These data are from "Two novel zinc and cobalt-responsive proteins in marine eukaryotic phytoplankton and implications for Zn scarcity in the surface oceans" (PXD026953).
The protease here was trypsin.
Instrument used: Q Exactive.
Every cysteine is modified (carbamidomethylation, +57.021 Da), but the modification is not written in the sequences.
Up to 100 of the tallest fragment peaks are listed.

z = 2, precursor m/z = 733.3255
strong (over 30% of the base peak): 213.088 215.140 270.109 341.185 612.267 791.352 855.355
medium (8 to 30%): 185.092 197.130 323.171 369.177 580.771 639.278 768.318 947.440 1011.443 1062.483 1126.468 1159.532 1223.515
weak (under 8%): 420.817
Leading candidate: ELPDGVSETEM[Oxidation]SR
Certainty: 0.99
PTMs: oxidation on M11 | Formula: C58H96N16O26S | Calculated monoisotopic mass: 1464.6402 Da | Explained intensity: 81% | Cleavages seen: 6 of 12 | From protein: Sideroflexin 5 (THAPSDRAFT_28704, B8C674) | Location: 56-68 | Residues the ladder does not order: E1-L2, G5-V6, T9-R13
Matched peaks: int(PD-CO) = 185.092; int(PD) = 213.088; a2 = 215.140; int(PDG) = 270.109; int(PDGV) = 369.177; y11²⁺ = 612.267; y5 = 639.278; y6 = 768.318; y7-CH4SO = 791.352; y7 = 855.355; y9-CH4SO = 947.440; y9 = 1011.443; y10 = 1126.468; y11-CH4SO = 1159.532; y11 = 1223.515